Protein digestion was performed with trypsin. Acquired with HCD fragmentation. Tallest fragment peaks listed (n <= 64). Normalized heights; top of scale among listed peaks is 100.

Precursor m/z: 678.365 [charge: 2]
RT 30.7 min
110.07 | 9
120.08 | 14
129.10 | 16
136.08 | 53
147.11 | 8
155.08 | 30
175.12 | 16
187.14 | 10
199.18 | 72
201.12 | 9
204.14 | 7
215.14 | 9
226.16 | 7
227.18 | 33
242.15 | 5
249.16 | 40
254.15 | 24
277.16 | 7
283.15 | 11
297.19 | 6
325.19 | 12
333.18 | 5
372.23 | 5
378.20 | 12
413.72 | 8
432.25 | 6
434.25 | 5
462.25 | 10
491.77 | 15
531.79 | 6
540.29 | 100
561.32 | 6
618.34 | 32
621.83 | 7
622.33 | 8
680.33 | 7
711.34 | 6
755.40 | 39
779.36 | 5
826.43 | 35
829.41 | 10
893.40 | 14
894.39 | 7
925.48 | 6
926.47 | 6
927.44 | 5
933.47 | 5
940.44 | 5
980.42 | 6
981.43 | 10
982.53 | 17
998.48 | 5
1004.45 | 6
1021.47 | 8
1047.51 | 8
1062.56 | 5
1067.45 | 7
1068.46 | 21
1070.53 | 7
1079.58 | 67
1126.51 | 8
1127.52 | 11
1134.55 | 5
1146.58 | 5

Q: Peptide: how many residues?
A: Residue count: 12.

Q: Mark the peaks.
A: 175.12 = y1 +R, 561.32 = y4 +WTV, 618.34 = y5 +G, 755.40 = y6 +H, 378.20 = y6^2, 826.43 = y7 +A, 413.72 = y7^2, 982.53 = y9 +GV, 491.77 = y9^2, 1079.58 = y10 +P, 540.29 = y10^2, 621.83 = y11^2 +Y, 277.16 = b2 +IY, 1062.56 = y10-NH3, 249.16 = a2, 155.08 = int. PG, 201.12 = int. TV, 254.15 = int. PGV, 325.19 = int. PGVA, 462.25 = int. PGVAH, 110.07 = imm(H), 136.08 = imm(Y), 622.33 = y11^2+i

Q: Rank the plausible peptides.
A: IYPGVAHGWTVR - very high, 99%

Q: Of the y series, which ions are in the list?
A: y1, y4, y5, y6, y7, y9, y10 and y11.

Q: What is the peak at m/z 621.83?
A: m/z 621.83 is assigned as y11^2, that is, the last 11 residues (YPGVAHGWTVR), charge 2+.

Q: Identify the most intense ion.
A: The peak at m/z 540.29 is assigned to y10^2, which represents the last 10 residues (PGVAHGWTVR), charge 2+.

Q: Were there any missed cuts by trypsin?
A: No site was missed.